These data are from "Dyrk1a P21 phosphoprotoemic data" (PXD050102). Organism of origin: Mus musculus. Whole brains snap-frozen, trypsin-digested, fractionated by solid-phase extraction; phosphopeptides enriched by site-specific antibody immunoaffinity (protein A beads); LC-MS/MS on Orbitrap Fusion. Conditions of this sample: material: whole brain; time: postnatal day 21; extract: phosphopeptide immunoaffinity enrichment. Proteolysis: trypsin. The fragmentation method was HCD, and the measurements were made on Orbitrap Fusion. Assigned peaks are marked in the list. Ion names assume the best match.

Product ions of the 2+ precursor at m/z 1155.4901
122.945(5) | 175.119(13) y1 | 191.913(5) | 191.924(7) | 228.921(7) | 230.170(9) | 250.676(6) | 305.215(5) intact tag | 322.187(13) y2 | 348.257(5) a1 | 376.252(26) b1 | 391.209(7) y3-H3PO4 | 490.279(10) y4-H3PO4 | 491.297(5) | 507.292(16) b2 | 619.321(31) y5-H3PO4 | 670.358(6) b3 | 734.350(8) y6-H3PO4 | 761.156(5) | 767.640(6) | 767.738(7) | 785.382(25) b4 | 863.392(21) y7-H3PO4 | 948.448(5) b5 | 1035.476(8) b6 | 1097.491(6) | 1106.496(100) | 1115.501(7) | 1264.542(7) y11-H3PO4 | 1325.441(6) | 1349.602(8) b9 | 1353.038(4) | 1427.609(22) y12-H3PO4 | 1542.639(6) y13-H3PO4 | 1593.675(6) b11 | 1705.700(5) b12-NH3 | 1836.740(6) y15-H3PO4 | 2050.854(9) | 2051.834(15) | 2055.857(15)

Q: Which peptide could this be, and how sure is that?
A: [TMTpro]-AMYDYSAQDEDEVS[Phospho]FR
Estimated confidence: almost certain
Also possible: none

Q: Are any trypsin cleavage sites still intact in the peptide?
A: No missed cleavages.